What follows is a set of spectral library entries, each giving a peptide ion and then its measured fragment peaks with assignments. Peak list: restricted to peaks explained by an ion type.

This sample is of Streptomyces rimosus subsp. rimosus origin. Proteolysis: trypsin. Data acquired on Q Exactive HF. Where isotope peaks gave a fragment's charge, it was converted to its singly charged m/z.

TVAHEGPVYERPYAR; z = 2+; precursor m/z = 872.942
(175.119 3.9) "y1"
(381.227 1.2) "a4"
(409.220 1.4) "b4"
(506.275 2.1) "y4"
(538.264 2.5) "b5"
(662.381 1.1) "y5"
(772.881 2.1) "y13^2"
(863.939 1.3) "precursor-H2O^2"
(1190.600 3.3) "y10-NH3"
(1207.624 6.7) "y10"
(1319.650 2.0) "b12-NH3"
(1456.709 1.2) "y12-NH3"
(1473.726 2.4) "y12"
(1744.883 100.0) "precursor"
Posterior probability: 99%

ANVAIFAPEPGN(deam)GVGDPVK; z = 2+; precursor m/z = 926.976
(147.113 3.4) "y1"
(171.113 3.5) "internal VA"
(185.129 4.2) "internal AI"
(186.088 23.0) "b2"
(214.119 4.3) "internal NV"
(227.103 4.7) "internal PE"
(257.161 3.6) "a3"
(261.160 3.3) "internal IF"
(285.157 45.4) "b3"
(328.199 4.4) "a4"
(332.197 6.5) "internal AIF"
(339.168 11.3) "b4-NH3"
(343.235 15.1) "y3"
(356.194 44.4) "b4"
(398.243 6.0) "internal NVAI"
(403.235 4.3) "internal AIFA"
(441.286 5.1) "a5"
(452.253 8.3) "b5-NH3"
(469.279 11.5) "b5"
(515.284 7.1) "y5"
(614.355 3.0) "y6"
(616.348 8.7) "b6"
(670.358 7.5) "b7-NH3"
(671.374 48.7) "y7"
(687.385 6.3) "b7"
(786.401 14.0) "y8"
(922.466 5.2) "y10-H2O"
(940.476 66.6) "y10"
(1051.511 3.1) "y11-H2O"
(1069.522 5.4) "y11"
(1148.563 8.6) "y12-H2O"
(1166.573 100.0) "y12"
(1237.610 27.6) "y13"
(1384.679 33.8) "y14"
(1497.754 4.7) "y15"
Posterior probability: 99%

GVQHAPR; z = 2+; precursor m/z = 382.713
(70.066 10.7) "Imm-P"
(72.082 35.8) "Imm-V"
(84.045 11.8) "Imm-Q-NH3"
(101.072 62.5) "Imm-Q"
(110.072 26.5) "Imm-H"
(112.088 5.9) "Imm-R-NH3"
(129.103 100.0) "a2"
(157.098 21.2) "b2"
(158.093 4.6) "y1-NH3"
(175.120 32.8) "y1"
(209.105 8.0) "internal HA"
(240.638 32.1) "y4^2"
(255.146 9.5) "y2-NH3"
(266.125 4.2) "internal QH"
(272.172 27.3) "y2"
(326.184 3.3) "y3-NH3"
(337.164 2.2) "internal QHA"
(343.210 45.2) "y3"
(365.193 2.3) "internal VQH"
(480.270 64.7) "y4"
(493.251 2.6) "b5"
(591.302 63.9) "y5-NH3"
(608.328 32.9) "y5"
(764.418 24.4) "precursor"
Posterior probability: 99%

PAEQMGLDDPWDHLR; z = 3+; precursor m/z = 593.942
(141.103 16.2) "a2"
(159.092 16.3) "Imm-W"
(169.098 14.0) "b2"
(175.120 22.3) "y1"
(288.204 5.5) "y2"
(298.141 11.7) "b3"
(329.147 3.9) "internal AEQ"
(425.263 24.8) "y3"
(426.200 12.3) "b4"
(540.291 21.8) "y4"
(557.245 4.5) "b5"
(614.260 5.4) "b6"
(726.370 29.0) "y5"
(823.424 100.0) "y6"
(938.455 11.0) "y7"
(957.402 6.3) "b9"
(1053.480 10.9) "y8"
(1223.585 6.7) "y10"
(1354.622 4.3) "y11"
Posterior probability: 99%